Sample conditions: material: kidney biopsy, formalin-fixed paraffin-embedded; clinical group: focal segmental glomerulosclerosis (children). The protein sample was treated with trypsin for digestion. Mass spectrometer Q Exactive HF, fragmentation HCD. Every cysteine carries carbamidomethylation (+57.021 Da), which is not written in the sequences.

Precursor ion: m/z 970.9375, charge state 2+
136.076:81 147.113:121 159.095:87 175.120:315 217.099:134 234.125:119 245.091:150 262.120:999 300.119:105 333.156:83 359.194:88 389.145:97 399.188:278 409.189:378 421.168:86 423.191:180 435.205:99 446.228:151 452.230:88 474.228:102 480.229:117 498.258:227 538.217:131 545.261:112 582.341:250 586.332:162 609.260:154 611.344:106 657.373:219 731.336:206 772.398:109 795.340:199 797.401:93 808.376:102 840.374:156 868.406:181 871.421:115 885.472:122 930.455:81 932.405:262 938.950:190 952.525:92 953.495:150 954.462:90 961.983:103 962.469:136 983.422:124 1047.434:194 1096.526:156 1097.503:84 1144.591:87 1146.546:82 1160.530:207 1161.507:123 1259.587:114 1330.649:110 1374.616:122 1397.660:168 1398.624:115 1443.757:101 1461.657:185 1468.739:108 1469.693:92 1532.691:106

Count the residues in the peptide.
Its length is 16 residues.

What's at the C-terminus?
Lysine (K).

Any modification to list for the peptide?
Yes - oxidation on M14.

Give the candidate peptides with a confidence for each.
  FNFASDVLDHWADM[Oxidation]EK (99%)

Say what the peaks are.
y1 147.113, Imm-W 159.095, a2 234.125, b2-NH3 245.091, b2 262.120, int(NFA) 333.156, y3-CH4SO 359.194, b3 409.189, y3 423.191, a4 452.230, b4 480.229, y4 538.217, y5-CH4SO 545.261, y5 609.260, y12²⁺ 731.336, y6 795.340, y14-CH4SO²⁺ 808.376, y14²⁺ 840.374, y7-CH4SO 868.406, y7 932.405, y8 1047.434, b10 1146.546, y9 1160.530, y10 1259.587, y11 1374.616, y12 1461.657, y13 1532.691

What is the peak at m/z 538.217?
The peak at m/z 538.217 is y4: the last 4 residues (DMEK), charge 1+.

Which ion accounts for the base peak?
What appears at m/z 262.120 is b2, namely the first 2 residues (FN), charge 1+.

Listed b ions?
b2, b3, b4 and b10.